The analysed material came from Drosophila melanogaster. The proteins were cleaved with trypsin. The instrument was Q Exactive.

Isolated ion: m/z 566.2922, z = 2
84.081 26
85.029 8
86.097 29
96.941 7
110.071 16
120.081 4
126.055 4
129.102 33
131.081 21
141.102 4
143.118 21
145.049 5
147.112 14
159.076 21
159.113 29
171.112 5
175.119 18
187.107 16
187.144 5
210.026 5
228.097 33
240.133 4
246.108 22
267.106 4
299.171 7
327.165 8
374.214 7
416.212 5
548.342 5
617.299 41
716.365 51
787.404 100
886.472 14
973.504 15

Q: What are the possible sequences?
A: SASVAVNEQAR
Estimated confidence: confident, 99%

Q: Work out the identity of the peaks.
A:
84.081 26 n/a
85.029 8 n/a
86.097 29 n/a
96.941 7 n/a
110.071 16 n/a
120.081 4 n/a
126.055 4 n/a
129.102 33 n/a
131.081 21 a2
141.102 4 n/a
143.118 21 VA-CO internal
145.049 5 n/a
147.112 14 n/a
159.076 21 b2
159.113 29 SV-CO internal
171.112 5 VA internal
175.119 18 y1
187.107 16 SV internal
187.144 5 n/a
210.026 5 n/a
228.097 33 b3-H2O
240.133 4 n/a
246.108 22 b3
267.106 4 n/a
299.171 7 n/a
327.165 8 b4-H2O
374.214 7 y3
416.212 5 b5
548.342 5 n/a
617.299 41 y5
716.365 51 y6
787.404 100 y7
886.472 14 y8
973.504 15 y9

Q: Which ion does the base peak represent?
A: m/z 787.404 is identified as y7, representing the last 7 residues (AVNEQAR), charge 1+.

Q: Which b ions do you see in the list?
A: b2, b3 and b5.

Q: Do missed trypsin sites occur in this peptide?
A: Missed sites: 0.